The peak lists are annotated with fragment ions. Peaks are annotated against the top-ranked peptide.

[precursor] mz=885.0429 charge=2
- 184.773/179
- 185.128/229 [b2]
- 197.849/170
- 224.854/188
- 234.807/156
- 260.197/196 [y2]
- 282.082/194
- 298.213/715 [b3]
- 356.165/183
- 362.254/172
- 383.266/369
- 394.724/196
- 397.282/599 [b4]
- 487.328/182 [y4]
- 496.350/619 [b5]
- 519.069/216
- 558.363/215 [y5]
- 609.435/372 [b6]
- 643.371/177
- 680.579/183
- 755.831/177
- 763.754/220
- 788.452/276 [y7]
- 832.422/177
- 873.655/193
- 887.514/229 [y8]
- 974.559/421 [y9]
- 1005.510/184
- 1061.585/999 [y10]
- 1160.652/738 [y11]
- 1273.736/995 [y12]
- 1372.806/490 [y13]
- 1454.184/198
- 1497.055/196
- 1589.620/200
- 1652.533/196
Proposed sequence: ALLVVLVSSVTEANIIK
Estimated confidence: 99%
Mods: none | Calculated mass: 1768.0710 Da | Error: +0.1 ppm | Share of listed intensity explained: 64% | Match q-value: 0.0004 | Protein match: Small ribosomal subunit protein eS12 (RPS12, P48589) | Species: Saccharomyces cerevisiae | Termini: one end was not made by the enzyme | Order taken from the database: A1-L2, T11-E12, N14-I15, I16-K17

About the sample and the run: Sample organism: Saccharomyces cerevisiae. Sample details: material: affinity pull-down eluate. The proteins were cleaved with trypsin. The spectra were recorded on Orbitrap Fusion Lumos. These are deconvoluted peaks, so an ion of higher charge, the precursor included, can appear at its 1+ m/z.